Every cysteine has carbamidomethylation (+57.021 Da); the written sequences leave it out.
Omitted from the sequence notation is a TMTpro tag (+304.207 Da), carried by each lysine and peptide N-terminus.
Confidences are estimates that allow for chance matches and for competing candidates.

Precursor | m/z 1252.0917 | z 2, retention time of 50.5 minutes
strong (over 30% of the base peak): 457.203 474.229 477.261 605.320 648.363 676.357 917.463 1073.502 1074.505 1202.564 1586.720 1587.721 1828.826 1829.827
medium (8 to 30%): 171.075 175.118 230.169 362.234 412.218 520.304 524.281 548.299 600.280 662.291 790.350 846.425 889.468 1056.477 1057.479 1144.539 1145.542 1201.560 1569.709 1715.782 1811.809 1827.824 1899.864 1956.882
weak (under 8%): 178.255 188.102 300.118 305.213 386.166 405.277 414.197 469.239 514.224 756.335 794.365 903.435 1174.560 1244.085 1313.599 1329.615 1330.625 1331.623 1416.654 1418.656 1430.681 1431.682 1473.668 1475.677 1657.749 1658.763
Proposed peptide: GDAGAP(ox)GAP(ox)GSQGAP(ox)GLQGMP(ox)GER
Assignment confidence: 75%
Neutral mass: 2502.169 Da
Fragment assignments:
| m/z | ion |
|---|---|
| 676.357 | b5 |
| 1074.505 | y10 13C |
| 477.261 | b2 |
| 1073.502 | y10 |
| 605.320 | b4 |
| 648.363 | a5 |
| 917.463 | b8 |
| 1202.564 | y12 13C |
| 1586.720 | y16 |
| 474.229 | y4 |
| 457.203 | y4-NH3 |
| 1827.824 | y19 |
| 846.425 | b7 |
| 1201.560 | y12 |
| 175.118 | y1 |
| 548.299 | b3 |
| 662.291 | y6 |
| 889.468 | a8 |
| 1057.479 | y10-NH3 13C |
| 362.234 | b1 |
| 1056.477 | y10-NH3 |
| 600.280 | int(P(ox)GLQGM) |
| 1144.539 | y11 |
| 171.075 | int(P(ox)G) |
| 520.304 | a3 |
| 412.218 | int(P(ox)GLQ) |
| 790.350 | y7 |
| 1431.682 | b14 13C |
| 305.213 | tag ion |
| 1658.763 | y17 13C |
| 1331.623 | y13 13C2 |
| 386.166 | int(P(ox)GSQ) |
| 300.118 | int(P(ox)GE) |
| 469.239 | int(P(ox)GLQG) |
| 1330.625 | y13 13C |
| 1329.615 | y13 |
| 903.435 | y8 |
| 1473.668 | y15 |
| 1416.654 | y14 |
| 1657.749 | y17 |
| 1174.560 | b11 |
| 1430.681 | b14 |
| 514.224 | int(P(ox)GSQGA) |

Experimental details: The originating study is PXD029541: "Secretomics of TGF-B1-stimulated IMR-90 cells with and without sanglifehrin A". Taxonomy: Homo sapiens. The study asks whether the natural product sanglifehrin A, which targets the collagen chaperone cyclophilin B, reduces collagen secretion by activated myofibroblasts. The secreted proteins of TGF-beta1-stimulated IMR-90 lung fibroblasts, with and without sanglifehrin A, were profiled by TMT-labelled quantitative proteomics. Each run holds a fraction of one multiplexed pool. Experimental condition: strain: IMR-90; material: lung fibroblast culture supernatant (secretome); method: TMT multiplexed, Orbitrap Fusion Lumos; extract: tryptic peptides. Protease used: trypsin.